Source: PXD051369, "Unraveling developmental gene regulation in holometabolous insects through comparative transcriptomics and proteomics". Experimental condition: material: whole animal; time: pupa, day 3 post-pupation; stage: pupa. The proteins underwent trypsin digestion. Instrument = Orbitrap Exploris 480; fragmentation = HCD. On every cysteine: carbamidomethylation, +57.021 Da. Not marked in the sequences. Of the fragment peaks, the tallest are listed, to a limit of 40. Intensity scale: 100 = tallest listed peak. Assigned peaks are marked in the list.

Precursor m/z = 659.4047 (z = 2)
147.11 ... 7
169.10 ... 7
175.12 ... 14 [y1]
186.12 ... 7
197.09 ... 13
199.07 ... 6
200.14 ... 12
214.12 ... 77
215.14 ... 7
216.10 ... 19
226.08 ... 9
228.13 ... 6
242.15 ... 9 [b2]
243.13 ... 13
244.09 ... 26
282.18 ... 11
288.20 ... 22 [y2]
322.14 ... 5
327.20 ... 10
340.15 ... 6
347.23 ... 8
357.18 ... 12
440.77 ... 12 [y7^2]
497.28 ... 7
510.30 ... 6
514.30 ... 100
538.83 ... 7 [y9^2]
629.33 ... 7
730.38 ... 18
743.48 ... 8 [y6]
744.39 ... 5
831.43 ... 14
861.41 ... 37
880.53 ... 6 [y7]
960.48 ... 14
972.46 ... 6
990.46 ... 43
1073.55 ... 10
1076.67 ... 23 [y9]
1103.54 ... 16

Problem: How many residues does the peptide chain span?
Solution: 11 amino acid residues.

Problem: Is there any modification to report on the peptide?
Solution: No, nothing to report.

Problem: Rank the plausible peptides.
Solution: LQPVHQILTLR
Reliability: 99%

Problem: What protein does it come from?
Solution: Coatomer subunit alpha (100379186, A0A8R2M7A2), residues 1106 to 1116; it is shared, with other genes numbering 1.